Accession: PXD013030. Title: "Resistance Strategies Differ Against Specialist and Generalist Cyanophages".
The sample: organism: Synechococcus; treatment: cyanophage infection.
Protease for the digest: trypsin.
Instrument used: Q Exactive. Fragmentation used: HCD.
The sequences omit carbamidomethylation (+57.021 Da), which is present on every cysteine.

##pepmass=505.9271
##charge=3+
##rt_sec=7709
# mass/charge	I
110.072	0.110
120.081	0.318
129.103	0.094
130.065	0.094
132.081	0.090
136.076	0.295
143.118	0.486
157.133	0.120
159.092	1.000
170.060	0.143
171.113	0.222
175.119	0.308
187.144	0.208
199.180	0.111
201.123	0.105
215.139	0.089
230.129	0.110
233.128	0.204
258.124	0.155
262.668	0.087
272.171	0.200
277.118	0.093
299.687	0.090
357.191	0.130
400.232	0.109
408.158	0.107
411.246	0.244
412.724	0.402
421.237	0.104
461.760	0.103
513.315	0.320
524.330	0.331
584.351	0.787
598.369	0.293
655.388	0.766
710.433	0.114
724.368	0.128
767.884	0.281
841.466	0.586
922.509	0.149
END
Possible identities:
#1 P(+15.99)YMVSPDSVLHVR 0.60
#2 PYM(+15.99)VSPDSVLHVR 0.40
Same sequence; the site is what is uncertain.
Ion assignments for the leading candidate:
- 524.330: y4
- 175.119: y1
- 136.076: Y immonium
- 411.246: y3
- 922.509: y8
- 710.433: y6
- 110.072: H immonium
- 408.158: b3
- 461.760: y8^2
- 277.118: b2
- 262.668: y4^2